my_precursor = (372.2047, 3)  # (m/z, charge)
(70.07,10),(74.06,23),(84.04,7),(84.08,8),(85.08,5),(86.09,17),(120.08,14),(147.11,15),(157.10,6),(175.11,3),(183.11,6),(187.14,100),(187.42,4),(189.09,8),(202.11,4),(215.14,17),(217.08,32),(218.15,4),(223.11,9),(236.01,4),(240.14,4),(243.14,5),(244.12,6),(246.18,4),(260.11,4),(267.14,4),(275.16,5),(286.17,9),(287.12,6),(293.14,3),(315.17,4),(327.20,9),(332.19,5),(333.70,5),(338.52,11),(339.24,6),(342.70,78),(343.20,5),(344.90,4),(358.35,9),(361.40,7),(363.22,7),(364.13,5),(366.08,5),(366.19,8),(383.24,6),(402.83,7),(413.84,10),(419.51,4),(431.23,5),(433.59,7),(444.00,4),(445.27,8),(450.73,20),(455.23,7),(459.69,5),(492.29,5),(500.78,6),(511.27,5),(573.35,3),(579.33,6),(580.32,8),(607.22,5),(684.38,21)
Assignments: 147.11 = y1, 74.06 = y1^2, 246.18 = y2, 383.24 = y3, 684.38 = y6, 342.70 = y6^2, 267.14 = y7^3, 450.73 = y8^2, 215.14 = b2, 187.14 = a2, 366.19 = parent-H2O^3, 189.09 = internal TD-CO, 217.08 = internal TD, 70.07 = P immonium, 84.08 = K-NH3 immonium, 86.09 = L/I immonium, 120.08 = F immonium
Best candidate: TITDPGFHVK [80%]
Observed mass: 1113.592 Da

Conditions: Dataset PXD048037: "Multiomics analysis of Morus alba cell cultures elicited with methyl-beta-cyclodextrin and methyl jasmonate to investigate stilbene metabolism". organism=Morus alba. Experimental condition: material: suspension culture cells; extract: total protein, phenol extraction, tryptic digest; time: 24 h. Digestion enzyme: trypsin. Which instrument and fragmentation? 6550 iFunnel Q-TOF LC/MS and CID.